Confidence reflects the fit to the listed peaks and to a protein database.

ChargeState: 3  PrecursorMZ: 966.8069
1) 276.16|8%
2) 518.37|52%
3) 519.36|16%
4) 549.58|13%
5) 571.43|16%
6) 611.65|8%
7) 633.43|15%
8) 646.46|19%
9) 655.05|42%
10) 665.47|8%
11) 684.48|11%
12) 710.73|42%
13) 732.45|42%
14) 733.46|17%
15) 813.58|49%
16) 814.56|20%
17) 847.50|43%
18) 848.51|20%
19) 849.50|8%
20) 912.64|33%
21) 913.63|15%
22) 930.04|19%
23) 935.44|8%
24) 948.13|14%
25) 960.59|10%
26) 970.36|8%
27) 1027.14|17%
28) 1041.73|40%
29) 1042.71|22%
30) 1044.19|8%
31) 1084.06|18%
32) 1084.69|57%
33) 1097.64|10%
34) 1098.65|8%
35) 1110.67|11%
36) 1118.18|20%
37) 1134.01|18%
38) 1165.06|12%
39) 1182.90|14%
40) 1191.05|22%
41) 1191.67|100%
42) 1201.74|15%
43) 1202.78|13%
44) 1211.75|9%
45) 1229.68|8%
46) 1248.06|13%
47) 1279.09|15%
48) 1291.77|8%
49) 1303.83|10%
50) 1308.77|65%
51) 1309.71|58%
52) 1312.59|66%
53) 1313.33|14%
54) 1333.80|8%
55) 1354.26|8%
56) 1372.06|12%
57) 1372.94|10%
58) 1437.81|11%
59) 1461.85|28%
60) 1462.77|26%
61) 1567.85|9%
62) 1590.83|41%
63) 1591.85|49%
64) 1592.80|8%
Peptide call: [TMT6plex]-LVELEVEC[Carbamidomethyl]MEEPNHLDVDLETR (confidence 0.99)
Mods: a TMT 6/10/11-plex tag on the N-terminus and carbamidomethylation on C8; Molecular formula: C120[13C]4H201N30[15N]O44S2; Precursor error: -0.0 ppm; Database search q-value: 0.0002; Organism: Homo sapiens; Residues the ladder does not order: L1-E3, M9-E10, T21-R22
Fragment matches: 276.16 y2, 518.37 y4, 519.36 y4 iso1, 549.58 y9^2, 571.43 b3, 633.43 y5, 655.05 y11^2, 684.48 b4, 732.45 y6, 733.46 y6 iso1, 813.58 b5, 814.56 b5 iso1, 847.50 y7, 848.51 y7 iso1, 912.64 b6, 913.63 b6 iso1, 960.59 y8, 970.36 b14^2, 1041.73 b7, 1042.71 b7 iso1, 1084.06 b16^2, 1097.64 y9, 1098.65 y9 iso1, 1134.01 b17^2, 1191.05 b18^2, 1201.74 b8, 1202.78 b8 iso1, 1211.75 y10, 1248.06 b19^2, 1308.77 y11, 1309.71 y11 iso1, 1312.59 b20^2, 1437.81 y12, 1461.85 b10, 1462.77 b10 iso1, 1590.83 b11, 1591.85 b11 iso1

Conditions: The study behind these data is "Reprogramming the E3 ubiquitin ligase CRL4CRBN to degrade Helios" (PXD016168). The material is from Homo sapiens. Sample conditions: run type: fraction series; strain: Jurkat; material: cells; health: T-cell acute lymphoblastic leukemia cell line; time: 4 hours; tmt channels: vehicle (DMSO) x3, ALV1 1 µM, ALV2 1 µM; fraction: 20. Digestion enzyme: trypsin. Instrument used: Orbitrap Fusion Lumos. Fragmentation used: CID. Fragment tolerance: 0.5 m/z.